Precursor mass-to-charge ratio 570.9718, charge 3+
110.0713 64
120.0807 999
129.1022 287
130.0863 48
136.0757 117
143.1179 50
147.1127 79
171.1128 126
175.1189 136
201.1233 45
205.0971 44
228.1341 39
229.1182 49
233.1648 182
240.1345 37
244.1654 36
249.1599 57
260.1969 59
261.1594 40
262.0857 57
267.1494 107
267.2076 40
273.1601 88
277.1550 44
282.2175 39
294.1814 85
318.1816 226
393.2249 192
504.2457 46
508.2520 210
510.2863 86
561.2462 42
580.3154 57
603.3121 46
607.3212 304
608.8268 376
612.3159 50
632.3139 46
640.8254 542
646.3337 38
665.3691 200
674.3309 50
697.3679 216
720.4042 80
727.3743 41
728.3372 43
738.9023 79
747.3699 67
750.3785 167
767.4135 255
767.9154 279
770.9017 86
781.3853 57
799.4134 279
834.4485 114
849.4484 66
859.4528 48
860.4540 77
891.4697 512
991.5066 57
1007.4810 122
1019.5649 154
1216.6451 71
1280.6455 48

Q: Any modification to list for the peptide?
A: Yes, the peptide bears oxidation on M7.

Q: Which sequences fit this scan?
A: IGFIGGM(+15.99)KGNIVDAFR
Estimated confidence: 99%
Competing matches: none

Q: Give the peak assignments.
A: y1 (175.1189) | y3 (393.2249) | y4 (508.2520) | y5 (607.3212) | y6 (720.4042) | y7 (834.4485) | y8 (891.4697) | y9 (1019.5649) | y9++ (510.2863) | y11++ (612.3159) | y12 (1280.6455) | y12++ (640.8254) | y13++ (697.3679) | y14++ (770.9017) | y15++ (799.4134) | b2 (171.1128) | b3 (318.1816) | b10 (991.5066) | y11-CH4SO++ (580.3154) | y11-H2O++ (603.3121) | y12-CH4SO (1216.6451) | y12-CH4SO++ (608.8268) | y12-NH3++ (632.3139) | y13-CH4SO++ (665.3691) | y14-CH4SO++ (738.9023) | y15-CH4SO++ (767.4135) | b7-H2O (674.3309) | b9-H2O (859.4528) | a2 (143.1179) | int GF (205.0971) | int NI (228.1341) | int FI-CO (233.1648) | int FI (261.1594) | int GGM(+15.99) (262.0857) | immonium F (120.0807) | y15-CH4SO++ isotope (767.9154)

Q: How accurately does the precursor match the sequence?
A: That is an error of +0.7 ppm, since the calculated m/z is 570.9714.

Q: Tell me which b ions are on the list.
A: b2, b3 and b10.

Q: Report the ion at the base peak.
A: Ion immonium F is the peak at m/z 120.0807: the immonium ion of phenylalanine.